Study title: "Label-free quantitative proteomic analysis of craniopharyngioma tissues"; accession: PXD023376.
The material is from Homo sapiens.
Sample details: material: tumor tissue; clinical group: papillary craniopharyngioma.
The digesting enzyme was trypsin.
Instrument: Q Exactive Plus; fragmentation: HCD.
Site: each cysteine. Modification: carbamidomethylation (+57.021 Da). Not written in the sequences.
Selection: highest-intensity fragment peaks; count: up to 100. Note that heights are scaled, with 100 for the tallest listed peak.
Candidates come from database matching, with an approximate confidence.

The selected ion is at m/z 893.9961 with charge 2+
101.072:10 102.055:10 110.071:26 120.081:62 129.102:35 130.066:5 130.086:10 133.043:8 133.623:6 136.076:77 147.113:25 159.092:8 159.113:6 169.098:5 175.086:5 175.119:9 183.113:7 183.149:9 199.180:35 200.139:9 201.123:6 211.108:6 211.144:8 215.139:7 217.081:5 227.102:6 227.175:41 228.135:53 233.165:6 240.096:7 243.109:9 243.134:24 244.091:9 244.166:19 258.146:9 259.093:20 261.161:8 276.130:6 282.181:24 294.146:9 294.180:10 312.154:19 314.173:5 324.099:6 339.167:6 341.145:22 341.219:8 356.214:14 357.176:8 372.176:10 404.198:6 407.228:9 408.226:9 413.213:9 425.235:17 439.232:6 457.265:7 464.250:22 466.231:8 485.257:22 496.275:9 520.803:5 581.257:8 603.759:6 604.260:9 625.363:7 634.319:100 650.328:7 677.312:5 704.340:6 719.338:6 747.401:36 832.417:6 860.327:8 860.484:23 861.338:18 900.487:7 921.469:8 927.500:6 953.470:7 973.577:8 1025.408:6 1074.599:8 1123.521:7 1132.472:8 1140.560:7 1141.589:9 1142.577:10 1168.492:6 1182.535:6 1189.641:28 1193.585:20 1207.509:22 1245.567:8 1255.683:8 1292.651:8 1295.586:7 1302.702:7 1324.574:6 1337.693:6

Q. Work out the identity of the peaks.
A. y(1) +K (147.11), y(2) +F (294.18), y(3) +N (408.23), y(5) +PE (634.32), y(6) +L (747.40), y(7) +I (860.48), y(8) +L (973.58), y(9) +T (1074.60), y(10) +D (1189.64), b(2) +IL (227.18), b(3) +E (356.21), b(4) +E (485.26), b(8) (927.50), y(1)-18 (129.10), y(1)-17 (130.09), a(2) (199.18), a(4) (457.27), int(PEN) (341.15), int(LEE) (372.18), Imm-E (102.06), Imm-F (120.08)

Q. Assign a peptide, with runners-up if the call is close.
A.
1) ILEEIDTLILPENFK, near certain

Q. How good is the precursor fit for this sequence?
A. That is an error of +0.7 ppm, since the calculated m/z is 893.9955.